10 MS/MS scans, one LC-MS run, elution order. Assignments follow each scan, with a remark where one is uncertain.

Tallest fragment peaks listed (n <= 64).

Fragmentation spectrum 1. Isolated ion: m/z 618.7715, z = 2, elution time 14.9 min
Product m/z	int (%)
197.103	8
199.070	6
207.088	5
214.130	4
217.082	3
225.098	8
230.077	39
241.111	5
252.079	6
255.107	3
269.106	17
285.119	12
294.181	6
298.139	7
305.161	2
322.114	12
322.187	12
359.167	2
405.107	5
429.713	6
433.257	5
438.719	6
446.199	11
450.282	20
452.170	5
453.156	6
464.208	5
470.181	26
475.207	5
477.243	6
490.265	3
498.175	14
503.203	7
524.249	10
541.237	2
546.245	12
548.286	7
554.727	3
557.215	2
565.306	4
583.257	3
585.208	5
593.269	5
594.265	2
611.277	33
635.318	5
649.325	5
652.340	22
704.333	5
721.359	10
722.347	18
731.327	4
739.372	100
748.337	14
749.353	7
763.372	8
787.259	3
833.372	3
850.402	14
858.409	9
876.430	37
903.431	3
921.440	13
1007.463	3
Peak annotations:
294.181 y2 +FK
450.282 y3 +R
565.306 y4 +D
652.340 y5 +S
739.372 y6 +S
876.430 y7 +H
438.719 y7(2+)
1007.463 y8 +M
230.077 b3 +GGD
498.175 b5 +MH
585.208 b6 +S
787.259 b8 +SD
433.257 y3-NH3
548.286 y4-NH3
635.318 y5-NH3
721.359 y6-H2O
722.347 y6-NH3
429.713 y7-H2O(2+)
470.181 a5
557.215 a6
197.103 internal HS-CO
207.088 internal HS-H2O
225.098 internal HS
241.111 internal MH-CO
269.106 internal MH
359.167 internal SDR
446.199 internal SSDR
Proposed peptides:
* GGDMHSSDRFK (confidence 99%)
Formula: C50H77N17O18S; Protein's organism: Leishmania mexicana; Measured neutral mass: 1235.528 Da

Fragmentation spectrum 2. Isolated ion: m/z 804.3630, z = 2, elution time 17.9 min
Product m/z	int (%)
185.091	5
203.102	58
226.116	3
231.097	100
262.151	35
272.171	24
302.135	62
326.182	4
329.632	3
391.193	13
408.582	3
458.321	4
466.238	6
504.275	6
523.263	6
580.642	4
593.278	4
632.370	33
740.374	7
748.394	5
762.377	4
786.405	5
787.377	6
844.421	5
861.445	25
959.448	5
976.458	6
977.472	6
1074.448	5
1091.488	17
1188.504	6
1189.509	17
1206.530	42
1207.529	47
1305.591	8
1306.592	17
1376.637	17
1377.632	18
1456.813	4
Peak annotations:
262.151 y2 +SR
391.193 y3 +E
504.275 y4 +I
632.370 y5 +K
861.445 y7 +ND
976.458 y8 +D
1091.488 y9 +D
1206.530 y10 +D
1305.591 y11 +V
1376.637 y12 +A
231.097 b2 +TE
302.135 b3 +A
844.421 y7-NH3
959.448 y8-NH3
1188.504 y10-H2O
1189.509 y10-NH3
203.102 a2
1207.529 y10 M+1
1306.592 y11 M+1
1377.632 y12 M+1
Proposed peptides:
* TEAVDDDNDKIESR as its M+1 isotope (confidence 99%)
Formula: C63H103N19O30; Protein's organism: Leishmania mexicana; Measured neutral mass: 1606.711 Da (M+1 peak)

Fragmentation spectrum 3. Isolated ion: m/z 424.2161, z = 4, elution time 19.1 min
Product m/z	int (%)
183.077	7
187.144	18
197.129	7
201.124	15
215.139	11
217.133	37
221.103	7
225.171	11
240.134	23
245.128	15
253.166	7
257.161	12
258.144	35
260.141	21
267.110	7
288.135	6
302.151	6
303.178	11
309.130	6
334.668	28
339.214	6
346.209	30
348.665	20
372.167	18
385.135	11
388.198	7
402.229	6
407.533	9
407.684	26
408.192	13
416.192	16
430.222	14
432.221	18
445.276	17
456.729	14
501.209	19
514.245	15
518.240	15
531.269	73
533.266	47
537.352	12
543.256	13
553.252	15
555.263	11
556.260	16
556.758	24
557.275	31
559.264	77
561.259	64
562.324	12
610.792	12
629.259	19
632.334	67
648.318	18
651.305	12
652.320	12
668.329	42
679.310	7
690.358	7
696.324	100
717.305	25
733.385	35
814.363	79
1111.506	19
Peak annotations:
346.209 y3 +AQK
445.276 y4 +V
430.222 b3 +RLC(+57.02)
559.264 b4 +E
696.324 b5 +H
348.665 b5(2+)
1111.506 b9
556.260 b9(2+)
257.161 y2-H2O
258.144 y2-NH3
253.166 b2-NH3
402.229 a3
531.269 a4
668.329 a5
302.151 internal PFG
309.130 internal GNH
416.192 internal PFGN
553.252 internal PFGNH
652.320 internal PFGNHV
556.758 b9(2+) M+1
Proposed peptides:
* RLC(+57.02)EHPFGNHVAQK as its M+1 isotope (confidence 90%)
Formula: C73H113N25O20S; Protein's organism: Leishmania mexicana; Measured neutral mass: 1692.835 Da (M+1 peak)

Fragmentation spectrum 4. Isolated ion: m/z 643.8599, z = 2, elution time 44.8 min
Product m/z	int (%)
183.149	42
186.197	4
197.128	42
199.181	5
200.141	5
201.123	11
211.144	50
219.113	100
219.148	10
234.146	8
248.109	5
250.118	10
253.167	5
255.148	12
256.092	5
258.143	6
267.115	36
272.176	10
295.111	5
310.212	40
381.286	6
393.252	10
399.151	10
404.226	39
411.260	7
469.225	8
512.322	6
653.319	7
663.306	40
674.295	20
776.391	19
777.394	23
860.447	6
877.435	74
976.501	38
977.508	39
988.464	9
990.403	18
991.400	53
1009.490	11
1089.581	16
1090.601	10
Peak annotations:
404.226 y4
663.306 y7 +GSD
776.391 y8 +L
877.435 y9 +T
976.501 y10 +V
1089.581 y11 +L
197.128 b2 +VP
310.212 b3 +L
258.143 internal LGS
411.260 internal PLVT
777.394 y8 M+1
977.508 y10 M+1
Proposed peptides:
* VPLVTLGSDSAAR as its M+1 isotope (confidence 99%)
Formula: C55H96N16O19; Protein's organism: Leishmania mexicana; Measured neutral mass: 1285.705 Da (M+1 peak)

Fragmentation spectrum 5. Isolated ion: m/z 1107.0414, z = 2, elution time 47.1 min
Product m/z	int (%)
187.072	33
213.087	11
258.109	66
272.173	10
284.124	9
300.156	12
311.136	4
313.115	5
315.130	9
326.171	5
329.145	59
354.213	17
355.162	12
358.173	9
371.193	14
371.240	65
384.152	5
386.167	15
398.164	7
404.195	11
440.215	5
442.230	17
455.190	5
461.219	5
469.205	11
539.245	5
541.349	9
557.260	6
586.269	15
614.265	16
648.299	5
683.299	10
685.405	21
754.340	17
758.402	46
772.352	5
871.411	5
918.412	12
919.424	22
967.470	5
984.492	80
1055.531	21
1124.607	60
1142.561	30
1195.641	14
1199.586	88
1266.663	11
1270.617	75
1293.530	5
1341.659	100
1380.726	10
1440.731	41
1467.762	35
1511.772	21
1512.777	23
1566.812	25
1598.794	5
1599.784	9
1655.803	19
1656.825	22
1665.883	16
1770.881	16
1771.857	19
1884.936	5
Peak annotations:
371.240 y3 +PVR
541.349 y5 +GI
758.402 y7 +GC(+57.02)
984.492 y9 +PE
1055.531 y10 +A
1142.561 y11 +S
1199.586 y12 +G
1270.617 y13 +A
1341.659 y14 +A
1440.731 y15 +V
1511.772 y16 +A
1598.794 y17 +S
1655.803 y18 +G
187.072 b2 +DA
258.109 b3 +A
329.145 b4 +A
442.230 b5 +L
557.260 b6 +D
772.352 b9 +GSA
871.411 b10 +V
354.213 y3-NH3
967.470 y9-NH3
311.136 b4-H2O
539.245 b6-H2O
683.299 b8-H2O
754.340 b9-H2O
284.124 internal PEG
300.156 internal ALD
355.162 internal APEG
371.193 internal AALD
614.265 internal PEGC(+57.02)GI
1512.777 y16 M+1
Proposed peptides:
* DAAALDGSAVAAGSAPEGC(+57.02)GIPVR as its M+1 isotope (confidence 99%)
Formula: C91H150N28O34S; Protein's organism: Leishmania mexicana; Measured neutral mass: 2212.068 Da (M+1 peak)

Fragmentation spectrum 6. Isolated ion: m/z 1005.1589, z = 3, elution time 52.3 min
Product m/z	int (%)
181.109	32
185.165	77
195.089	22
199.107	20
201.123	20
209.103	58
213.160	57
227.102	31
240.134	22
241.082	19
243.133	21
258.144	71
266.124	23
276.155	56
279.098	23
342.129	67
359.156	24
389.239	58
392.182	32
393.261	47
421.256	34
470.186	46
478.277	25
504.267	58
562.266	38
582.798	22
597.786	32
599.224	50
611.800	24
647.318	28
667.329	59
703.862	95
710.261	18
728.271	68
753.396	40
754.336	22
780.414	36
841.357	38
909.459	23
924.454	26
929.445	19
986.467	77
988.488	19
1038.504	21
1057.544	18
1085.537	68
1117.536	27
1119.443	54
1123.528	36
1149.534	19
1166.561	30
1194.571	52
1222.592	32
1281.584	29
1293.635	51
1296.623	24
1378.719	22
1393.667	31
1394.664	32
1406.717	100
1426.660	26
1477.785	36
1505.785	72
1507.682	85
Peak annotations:
276.155 y2 +EK
389.239 y3 +I
504.267 y4 +D
667.329 y5 +Y
780.414 y6 +L
909.459 y7 +E
1038.504 y8 +E
1166.561 y9 +Q
1281.584 y10 +D
1507.682 y12 +PE
754.336 y12(2+)
213.160 b2 +IV
421.256 b4 +AH
478.277 b5 +G
582.798 b10(2+)
1406.717 b12 +LE
703.862 b12(2+)
1505.785 b13 +V
753.396 b13(2+)
258.144 y2-H2O
1149.534 y9-NH3
185.165 a2
393.261 a4
1378.719 a12
1477.785 a13
181.109 internal AH-CO
195.089 internal HG
199.107 internal PE-CO
209.103 internal AH
227.102 internal PE
243.133 internal EL
266.124 internal AHG
279.098 internal YD
342.129 internal PED
392.182 internal LYD
470.186 internal PEDQ
728.271 internal PEDQEE
Proposed peptides:
* IVAHGWSQRELEVPEDQEELYDIEK as its M+1 isotope (confidence 95%)
Formula: C133H202N34O46; Protein's organism: Leishmania mexicana; Measured neutral mass: 3012.455 Da (M+1 peak)

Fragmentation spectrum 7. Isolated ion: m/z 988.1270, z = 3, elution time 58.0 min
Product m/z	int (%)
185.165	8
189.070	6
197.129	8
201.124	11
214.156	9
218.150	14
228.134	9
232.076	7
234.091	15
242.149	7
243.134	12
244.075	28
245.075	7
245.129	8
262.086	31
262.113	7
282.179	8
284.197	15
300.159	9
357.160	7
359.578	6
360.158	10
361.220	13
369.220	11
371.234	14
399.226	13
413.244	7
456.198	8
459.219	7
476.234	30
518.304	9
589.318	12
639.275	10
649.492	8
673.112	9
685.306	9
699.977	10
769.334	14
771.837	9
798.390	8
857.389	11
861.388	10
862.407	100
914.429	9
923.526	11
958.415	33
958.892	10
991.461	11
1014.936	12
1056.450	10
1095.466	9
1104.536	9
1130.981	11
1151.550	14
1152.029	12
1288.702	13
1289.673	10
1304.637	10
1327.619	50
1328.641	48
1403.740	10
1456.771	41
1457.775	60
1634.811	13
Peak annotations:
218.150 y2 +AK
476.234 y4 +EE
589.318 y5 +I
1151.550 y21(2+)
262.086 b2 +C(+57.02)T
958.415 b18(2+)
1014.936 b19(2+) +L
201.124 y2-NH3
244.075 b2-H2O
357.160 b3-H2O
234.091 a2
399.226 internal IDAV
Proposed peptides:
* C(+57.02)TIDAVHSSERGDASEAELC(+57.02)ALIEEAK as its M+1 isotope (confidence 90%)
Formula: C120H197N35O48S2; Protein's organism: Leishmania mexicana; Measured neutral mass: 2961.359 Da (M+1 peak)

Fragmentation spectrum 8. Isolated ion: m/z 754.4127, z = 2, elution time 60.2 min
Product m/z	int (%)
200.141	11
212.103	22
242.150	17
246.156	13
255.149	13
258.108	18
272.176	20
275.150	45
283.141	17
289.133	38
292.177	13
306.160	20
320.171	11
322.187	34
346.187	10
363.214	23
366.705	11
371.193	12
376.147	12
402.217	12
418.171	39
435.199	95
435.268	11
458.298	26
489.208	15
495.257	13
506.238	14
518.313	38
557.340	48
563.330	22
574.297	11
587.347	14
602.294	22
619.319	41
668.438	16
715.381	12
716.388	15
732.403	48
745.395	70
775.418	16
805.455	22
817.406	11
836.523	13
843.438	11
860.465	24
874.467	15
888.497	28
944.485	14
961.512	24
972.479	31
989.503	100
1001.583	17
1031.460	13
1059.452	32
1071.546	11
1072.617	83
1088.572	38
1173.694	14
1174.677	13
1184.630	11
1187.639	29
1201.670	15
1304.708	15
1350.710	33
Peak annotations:
306.160 y2 +MR
518.313 y4 +VI
775.418 y6 +QE
888.497 y7 +L
1001.583 y8 +L
1072.617 y9 +A
1187.639 y10 +D
1350.710 y11 +Y
320.171 b2 +RY
435.199 b3 +D
506.238 b4 +A
619.319 b5 +L
732.403 b6 +L
366.705 b6(2+)
860.465 b7 +Q
989.503 b8 +E
495.257 b8(2+)
1088.572 b9 +V
1201.670 b10 +I
289.133 y2-NH3
402.217 y3-NH3
418.171 b3-NH3
489.208 b4-NH3
602.294 b5-NH3
715.381 b6-NH3
843.438 b7-NH3
972.479 b8-NH3
1071.546 b9-NH3
1184.630 b10-NH3
292.177 a2
961.512 a8
745.395 precursor-NH3(2+)
242.150 internal LQ
258.108 internal QE
371.193 internal LQE
716.388 b6-NH3 M+1
Proposed peptides:
* RYDALLQEVIMR as its M+1 isotope (confidence 99%)
Formula: C66H111N19O19S; Protein's organism: Leishmania mexicana; Measured neutral mass: 1506.811 Da (M+1 peak)

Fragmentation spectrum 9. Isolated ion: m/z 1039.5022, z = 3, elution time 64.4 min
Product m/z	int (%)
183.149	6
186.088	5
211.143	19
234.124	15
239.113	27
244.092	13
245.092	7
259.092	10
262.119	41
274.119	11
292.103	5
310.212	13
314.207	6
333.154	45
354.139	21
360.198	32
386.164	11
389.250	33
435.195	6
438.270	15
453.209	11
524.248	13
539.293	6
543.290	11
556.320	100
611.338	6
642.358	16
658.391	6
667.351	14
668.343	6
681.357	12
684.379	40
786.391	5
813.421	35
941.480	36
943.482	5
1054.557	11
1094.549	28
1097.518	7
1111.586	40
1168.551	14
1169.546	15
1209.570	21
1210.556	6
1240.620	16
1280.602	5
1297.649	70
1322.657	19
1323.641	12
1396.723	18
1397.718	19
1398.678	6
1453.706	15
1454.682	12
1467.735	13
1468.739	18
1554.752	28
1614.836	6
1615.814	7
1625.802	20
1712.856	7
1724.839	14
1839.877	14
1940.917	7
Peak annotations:
360.198 y3 +GQR
556.320 y5 +PV
684.379 y6 +Q
813.421 y7 +E
941.480 y8 +Q
1054.557 y9 +I
1111.586 y10 +G
1240.620 y11 +E
1297.649 y12 +G
1396.723 y13 +V
1467.735 y14 +A
1614.836 y15 +F
262.119 b2 +NF
333.154 b3 +A
543.290 b5 +PI
642.358 b6 +V
539.293 y5-NH3
667.351 y6-NH3
1094.549 y10-NH3
1280.602 y12-NH3
245.092 b2-NH3
234.124 a2
183.149 internal PI-CO
186.088 internal GQ
211.143 internal PI
244.092 internal QN(+0.98)
259.092 internal EE
310.212 internal PIV
386.164 internal QEQ
438.270 internal PIVQ
1397.718 y13 M+1
1468.739 y14 M+1
Proposed peptides:
* NFAPIVQN(+0.98)ESAEEAFAVGEGIQEQPVGQR as its M+1 isotope (confidence 60%)
* NFAPIVQ(+0.98)NESAEEAFAVGEGIQEQPVGQR as its M+1 isotope (confidence 15%)
* NFAPIVQNESAEEAFAVGEGIQEQPVGQR as its M+2 isotope (confidence 15%)
Protein's organism: Leishmania mexicana; Measured neutral mass: 3115.485 Da (M+1 peak)

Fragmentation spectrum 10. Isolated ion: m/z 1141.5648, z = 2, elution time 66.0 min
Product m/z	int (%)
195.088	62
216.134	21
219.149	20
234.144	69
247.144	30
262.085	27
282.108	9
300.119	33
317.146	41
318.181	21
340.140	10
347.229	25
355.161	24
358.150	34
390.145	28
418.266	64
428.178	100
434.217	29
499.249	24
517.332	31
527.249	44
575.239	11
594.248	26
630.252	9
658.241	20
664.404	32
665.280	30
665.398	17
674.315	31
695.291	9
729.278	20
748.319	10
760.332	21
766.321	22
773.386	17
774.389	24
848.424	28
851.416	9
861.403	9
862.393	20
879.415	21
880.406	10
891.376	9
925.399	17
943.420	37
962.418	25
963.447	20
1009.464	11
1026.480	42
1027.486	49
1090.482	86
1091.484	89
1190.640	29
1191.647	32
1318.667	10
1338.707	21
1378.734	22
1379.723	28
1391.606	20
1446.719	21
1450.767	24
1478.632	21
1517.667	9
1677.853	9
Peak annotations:
234.144 y2 +SK
347.229 y3 +L
418.266 y4 +A
517.332 y5 +V
664.404 y6 +F
1190.640 y11
262.085 b2 +NM(+15.99)
390.145 b4 +AG
658.241 b6 +MH
729.278 b7 +A
943.420 b9 +TL
1090.482 b10 +F
695.291 b13(2+) +PSD
1517.667 b14 +Q
216.134 y2-H2O
594.248 b6-CH4SO
665.280 b7-CH4SO
879.415 b9-CH4SO
925.399 b9-H2O
1026.480 b10-CH4SO
630.252 a6
282.108 internal PSD-H2O
300.119 internal PSD
318.181 internal FVA
428.178 internal PSDQ
527.249 internal PSDQV
674.315 internal PSDQVF
1027.486 b10-CH4SO M+1
1091.484 b10 M+1
1191.647 y11 M+1
Proposed peptides:
* NM(+15.99)AGMHATLFPSDQVFVALSK as its M+2 isotope (confidence 98%)
Formula: C101H158N26O30S2; Protein's organism: Leishmania mexicana; Measured neutral mass: 2281.115 Da (M+2 peak)

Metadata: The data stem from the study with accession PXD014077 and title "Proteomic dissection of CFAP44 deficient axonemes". The sample was taken from Leishmania mexicana MHOM/GT/2001/U1103. Conditions of this sample: strain: MHOM/GT/2001/U1103 Cas9 T7; material: flagellar skeletons (axonemes) of promastigotes; genotype: parental (Cas9 T7); extract: detergent- and salt-insoluble flagellar skeleton fraction. The peptides come from proteins digested with trypsin. Fragment spectra were generated by HCD and measured on Q Exactive.